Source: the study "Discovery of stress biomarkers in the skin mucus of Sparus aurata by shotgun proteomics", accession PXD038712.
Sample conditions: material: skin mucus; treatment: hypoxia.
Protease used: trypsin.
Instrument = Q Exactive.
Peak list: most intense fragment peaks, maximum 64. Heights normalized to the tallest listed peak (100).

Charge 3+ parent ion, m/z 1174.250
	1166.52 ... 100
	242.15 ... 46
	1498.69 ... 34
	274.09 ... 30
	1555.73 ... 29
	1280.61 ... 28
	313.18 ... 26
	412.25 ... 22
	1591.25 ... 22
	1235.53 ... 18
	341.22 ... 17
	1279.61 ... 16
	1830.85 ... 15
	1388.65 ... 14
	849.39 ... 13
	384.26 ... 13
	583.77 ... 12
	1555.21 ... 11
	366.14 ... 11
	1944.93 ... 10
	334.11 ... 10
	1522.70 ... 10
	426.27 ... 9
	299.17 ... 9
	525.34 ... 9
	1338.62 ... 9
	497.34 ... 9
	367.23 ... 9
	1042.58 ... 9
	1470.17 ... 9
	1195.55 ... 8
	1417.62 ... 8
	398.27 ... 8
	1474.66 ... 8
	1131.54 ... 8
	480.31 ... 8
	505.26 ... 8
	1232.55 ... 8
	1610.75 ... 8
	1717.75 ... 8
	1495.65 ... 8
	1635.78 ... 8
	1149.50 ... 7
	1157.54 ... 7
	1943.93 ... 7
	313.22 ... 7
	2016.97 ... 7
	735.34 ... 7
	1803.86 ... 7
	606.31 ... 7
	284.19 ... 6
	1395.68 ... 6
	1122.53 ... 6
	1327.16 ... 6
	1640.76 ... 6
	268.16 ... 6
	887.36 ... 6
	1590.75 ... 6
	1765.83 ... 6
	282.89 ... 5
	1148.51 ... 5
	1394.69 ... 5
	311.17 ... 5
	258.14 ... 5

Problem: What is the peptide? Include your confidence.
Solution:
1. GALVALGYTDGLEQRPDEIGWLPGYNETTQEK - 99%

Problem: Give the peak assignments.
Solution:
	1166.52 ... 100 y10
	242.15 ... 46 b3
	1498.69 ... 34 y26(2+)
	274.09 ... 30 ?
	1555.73 ... 29 ?
	1280.61 ... 28 y22(2+)
	313.18 ... 26 ?
	412.25 ... 22 b5
	1591.25 ... 22 ?
	1235.53 ... 18 ?
	341.22 ... 17 b4
	1279.61 ... 16 y11
	1830.85 ... 15 ?
	1388.65 ... 14 y24(2+)
	849.39 ... 13 y7
	384.26 ... 13 a5
	583.77 ... 12 y10(2+)
	1555.21 ... 11 ?
	366.14 ... 11 ?
	1944.93 ... 10 ?
	334.11 ... 10 ?
	1522.70 ... 10 y13
	426.27 ... 9 ?
	299.17 ... 9 ?
	525.34 ... 9 b6
	1338.62 ... 9 ?
	497.34 ... 9 a6
	367.23 ... 9 ?
	1042.58 ... 9 ?
	1470.17 ... 9 y25(2+)
	1195.55 ... 8 y20(2+)
	1417.62 ... 8 ?
	398.27 ... 8 ?
	1474.66 ... 8 ?
	1131.54 ... 8 ?
	480.31 ... 8 ?
	505.26 ... 8 y4
	1232.55 ... 8 ?
	1610.75 ... 8 ?
	1717.75 ... 8 ?
	1495.65 ... 8 ?
	1635.78 ... 8 y14
	1149.50 ... 7 y10-NH3
	1157.54 ... 7 ?
	1943.93 ... 7 ?
	313.22 ... 7 a4
	2016.97 ... 7 ?
	735.34 ... 7 y6
	1803.86 ... 7 ?
	606.31 ... 7 y5
	284.19 ... 6 ALV internal
	1395.68 ... 6 ?
	1122.53 ... 6 y19-NH3(2+)
	1327.16 ... 6 ?
	1640.76 ... 6 ?
	268.16 ... 6 LPG internal
	887.36 ... 6 ?
	1590.75 ... 6 y28(2+)
	1765.83 ... 6 ?
	282.89 ... 5 ?
	1148.51 ... 5 y10-H2O
	1394.69 ... 5 ?
	311.17 ... 5 ?
	258.14 ... 5 y2-H2O